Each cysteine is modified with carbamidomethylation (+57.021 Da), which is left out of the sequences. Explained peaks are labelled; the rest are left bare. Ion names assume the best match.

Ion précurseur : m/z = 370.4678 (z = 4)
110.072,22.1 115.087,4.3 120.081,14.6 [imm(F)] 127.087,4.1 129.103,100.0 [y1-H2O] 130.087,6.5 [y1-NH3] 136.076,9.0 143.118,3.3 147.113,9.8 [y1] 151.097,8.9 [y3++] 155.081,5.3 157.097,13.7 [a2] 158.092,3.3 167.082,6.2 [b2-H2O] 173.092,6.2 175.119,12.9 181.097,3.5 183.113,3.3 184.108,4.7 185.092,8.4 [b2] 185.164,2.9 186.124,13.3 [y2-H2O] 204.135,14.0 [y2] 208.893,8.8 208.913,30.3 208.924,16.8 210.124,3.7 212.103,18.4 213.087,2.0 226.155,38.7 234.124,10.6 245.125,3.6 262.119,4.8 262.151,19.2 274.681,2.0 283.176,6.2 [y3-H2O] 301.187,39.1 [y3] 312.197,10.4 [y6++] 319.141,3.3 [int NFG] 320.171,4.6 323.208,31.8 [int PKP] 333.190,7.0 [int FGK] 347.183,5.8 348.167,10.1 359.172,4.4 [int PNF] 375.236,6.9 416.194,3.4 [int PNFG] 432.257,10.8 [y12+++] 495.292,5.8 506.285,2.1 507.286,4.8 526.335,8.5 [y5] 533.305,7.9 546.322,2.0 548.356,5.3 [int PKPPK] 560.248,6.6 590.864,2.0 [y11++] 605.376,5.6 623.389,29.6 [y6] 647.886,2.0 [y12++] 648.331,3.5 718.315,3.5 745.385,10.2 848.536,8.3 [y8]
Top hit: SPNFGKPKPPKPGK (confident, 99%)
Modified residues: none
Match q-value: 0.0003
Observed mass: 1477.842 Da

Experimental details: Source organism: Macrostomum lignano. Conditions of this sample: strain: DV1; material: tail tissue; extract: deglycosylated. Protein digestion was performed with trypsin. The peptide ions were fragmented by HCD; the mass spectrometer was Q Exactive.